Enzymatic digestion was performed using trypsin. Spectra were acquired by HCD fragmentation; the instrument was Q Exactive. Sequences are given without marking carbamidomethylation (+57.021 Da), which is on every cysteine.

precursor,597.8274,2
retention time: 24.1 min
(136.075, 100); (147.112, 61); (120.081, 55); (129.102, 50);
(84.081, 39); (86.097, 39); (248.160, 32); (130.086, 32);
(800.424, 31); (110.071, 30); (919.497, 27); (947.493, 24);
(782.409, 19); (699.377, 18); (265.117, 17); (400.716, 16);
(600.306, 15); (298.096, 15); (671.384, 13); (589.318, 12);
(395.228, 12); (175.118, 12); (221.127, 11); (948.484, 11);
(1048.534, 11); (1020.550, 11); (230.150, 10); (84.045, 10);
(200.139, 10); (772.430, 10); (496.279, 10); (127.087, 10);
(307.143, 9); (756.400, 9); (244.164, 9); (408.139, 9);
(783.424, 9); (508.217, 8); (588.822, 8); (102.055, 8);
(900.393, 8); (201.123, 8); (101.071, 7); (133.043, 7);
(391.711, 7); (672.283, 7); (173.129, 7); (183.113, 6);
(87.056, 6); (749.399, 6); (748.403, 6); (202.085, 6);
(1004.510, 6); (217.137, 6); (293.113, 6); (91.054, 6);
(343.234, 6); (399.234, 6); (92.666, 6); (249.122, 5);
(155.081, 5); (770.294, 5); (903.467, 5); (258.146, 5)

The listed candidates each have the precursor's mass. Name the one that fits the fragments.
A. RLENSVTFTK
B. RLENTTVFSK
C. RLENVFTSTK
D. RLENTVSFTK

Answer: A
The b and y ions that match come to 11 for A, 3 for B, 5 for C and 8 for D.

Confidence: secure
Peak assignments: 84.05 Imm-E-H2O; 84.08 Imm-K-NH3; 86.10 Imm-L/I; 87.06 Imm-N; 102.06 Imm-E; 120.08 Imm-F; 129.10 y1-H2O; 130.09 y1-NH3; 147.11 y1; 173.13 int. VT-CO; 183.11 int. VT-H2O; 201.12 int. VT; 221.13 int. TF-CO; 230.15 y2-H2O; 248.16 y2; 249.12 int. TF; 391.71 b7-H2O 2+; 395.23 y3; 399.23 b3; 400.72 b7 2+; 496.28 y4; 588.82 prec-H2O 2+; 589.32 prec-NH3 2+; 600.31 b5; 671.38 a6; 699.38 b6; 772.43 a7; 782.41 b7-H2O; 800.42 b7; 919.50 a8; 947.49 b8; 1020.55 a9; 1048.53 b9